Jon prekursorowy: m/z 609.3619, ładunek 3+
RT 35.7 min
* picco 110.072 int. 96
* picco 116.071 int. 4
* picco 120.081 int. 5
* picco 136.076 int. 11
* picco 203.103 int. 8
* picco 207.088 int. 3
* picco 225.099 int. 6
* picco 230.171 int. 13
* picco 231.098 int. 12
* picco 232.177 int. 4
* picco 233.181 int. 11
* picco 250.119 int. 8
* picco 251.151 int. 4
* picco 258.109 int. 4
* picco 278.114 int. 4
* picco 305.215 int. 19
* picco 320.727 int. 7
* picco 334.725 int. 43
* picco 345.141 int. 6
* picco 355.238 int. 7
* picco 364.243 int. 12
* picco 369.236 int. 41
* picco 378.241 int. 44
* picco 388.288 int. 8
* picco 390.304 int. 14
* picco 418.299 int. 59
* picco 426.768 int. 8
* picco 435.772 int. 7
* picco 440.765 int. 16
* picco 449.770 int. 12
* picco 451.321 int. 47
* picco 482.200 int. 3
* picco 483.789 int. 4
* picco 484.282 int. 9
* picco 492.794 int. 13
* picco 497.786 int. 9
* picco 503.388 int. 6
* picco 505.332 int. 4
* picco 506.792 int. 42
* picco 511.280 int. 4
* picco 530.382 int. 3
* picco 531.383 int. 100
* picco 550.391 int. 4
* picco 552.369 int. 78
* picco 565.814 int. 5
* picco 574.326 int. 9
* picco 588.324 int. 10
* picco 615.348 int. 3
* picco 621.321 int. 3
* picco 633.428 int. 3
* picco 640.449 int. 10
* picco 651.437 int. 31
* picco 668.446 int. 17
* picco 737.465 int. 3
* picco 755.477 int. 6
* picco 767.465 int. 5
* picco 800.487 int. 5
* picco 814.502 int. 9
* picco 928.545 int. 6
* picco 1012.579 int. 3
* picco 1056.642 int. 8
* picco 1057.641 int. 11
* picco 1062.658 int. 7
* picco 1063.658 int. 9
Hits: {"(tmtpro)-LLHSE(me)NYVTK(tmtpro)": 0.90}
Mods: a TMTpro tag on the N-terminus, methylation on E5 and a TMTpro tag on K10
Formula: C71[13C]14H138N16[15N]4O23
Mass error: +2.4 ppm
Bond coverage: 9 of 9
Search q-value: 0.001
Source protein: Calcium-binding protein 39 (CAB39, Q9Y376)
Protein's organism: Homo sapiens
Neutral mass: 1825.064 Da
Explained peaks:
* picco 110.072 int. 96 imm H
* picco 116.071 int. 4 none
* picco 120.081 int. 5 none
* picco 136.076 int. 11 imm Y
* picco 203.103 int. 8 int. SE(me)-CO
* picco 207.088 int. 3 int. HS-H2O
* picco 225.099 int. 6 int. HS
* picco 230.171 int. 13 none
* picco 231.098 int. 12 int. SE(me)
* picco 232.177 int. 4 none
* picco 233.181 int. 11 none
* picco 250.119 int. 8 int. NY-CO
* picco 251.151 int. 4 int. LH
* picco 258.109 int. 4 int. E(me)N
* picco 278.114 int. 4 int. NY
* picco 305.215 int. 19 whole tag
* picco 320.727 int. 7 none
* picco 334.725 int. 43 b3++
* picco 345.141 int. 6 int. SE(me)N
* picco 355.238 int. 7 none
* picco 364.243 int. 12 none
* picco 369.236 int. 41 b4-H2O++
* picco 378.241 int. 44 b4++
* picco 388.288 int. 8 none
* picco 390.304 int. 14 a1+
* picco 418.299 int. 59 b1+
* picco 426.768 int. 8 none
* picco 435.772 int. 7 none
* picco 440.765 int. 16 b5-H2O++
* picco 449.770 int. 12 b5++
* picco 451.321 int. 47 y1+
* picco 482.200 int. 3 int. HSE(me)N
* picco 483.789 int. 4 none
* picco 484.282 int. 9 none
* picco 492.794 int. 13 none
* picco 497.786 int. 9 b6-H2O++
* picco 503.388 int. 6 a2+
* picco 505.332 int. 4 none
* picco 506.792 int. 42 b6++
* picco 511.280 int. 4 none
* picco 530.382 int. 3 none
* picco 531.383 int. 100 b2+
* picco 550.391 int. 4 none
* picco 552.369 int. 78 y2+
* picco 565.814 int. 5 none
* picco 574.326 int. 9 none
* picco 588.324 int. 10 b7++
* picco 615.348 int. 3 none
* picco 621.321 int. 3 none
* picco 633.428 int. 3 y3-H2O+
* picco 640.449 int. 10 a3+
* picco 651.437 int. 31 y3+
* picco 668.446 int. 17 b3+
* picco 737.465 int. 3 b4-H2O+
* picco 755.477 int. 6 b4+
* picco 767.465 int. 5 none
* picco 800.487 int. 5 none
* picco 814.502 int. 9 y4+
* picco 928.545 int. 6 y5+
* picco 1012.579 int. 3 b6+
* picco 1056.642 int. 8 none
* picco 1057.641 int. 11 none
* picco 1062.658 int. 7 none
* picco 1063.658 int. 9 none

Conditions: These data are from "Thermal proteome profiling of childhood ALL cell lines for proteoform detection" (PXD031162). Sample: Homo sapiens. Conditions of this sample: material: cells; health: childhood B cell precursor acute lymphoblastic leukemia; extract: soluble protein after heat treatment; fraction: 56. Proteolysis was carried out with trypsin. The fragmentation method was HCD, and the measurements were made on Q Exactive HF.